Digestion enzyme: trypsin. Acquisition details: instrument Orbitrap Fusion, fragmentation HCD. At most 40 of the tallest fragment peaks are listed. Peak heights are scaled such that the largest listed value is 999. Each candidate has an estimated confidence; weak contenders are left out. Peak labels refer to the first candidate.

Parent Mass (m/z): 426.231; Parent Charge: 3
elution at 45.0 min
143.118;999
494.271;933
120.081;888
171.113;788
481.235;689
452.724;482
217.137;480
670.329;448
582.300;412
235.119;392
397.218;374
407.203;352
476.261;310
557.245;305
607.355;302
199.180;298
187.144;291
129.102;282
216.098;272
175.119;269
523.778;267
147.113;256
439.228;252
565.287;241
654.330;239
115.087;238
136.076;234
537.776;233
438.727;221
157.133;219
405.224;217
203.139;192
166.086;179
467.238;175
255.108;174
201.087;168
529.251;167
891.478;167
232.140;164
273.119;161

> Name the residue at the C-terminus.
Residue: alanine (A).

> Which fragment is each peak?
203.14 (y2 +LA); 397.22 (y4 +HG); 494.27 (y5 +P); 607.36 (y6 +I); 891.48 (y8 +FH); 582.30 (y11^2+ +GSQ); 171.11 (b2 +LG); 670.33 (b6); 537.78 (b10^2+); 143.12 (a2); 216.10 (int. SQ); 235.12 (int. PH); 255.11 (int. GSQ-H2O); 273.12 (int. GSQ); 405.22 (int. IPHG); 120.08 (immonium F)

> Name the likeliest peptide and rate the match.
LGSQFHIPHGLA, secure, 99%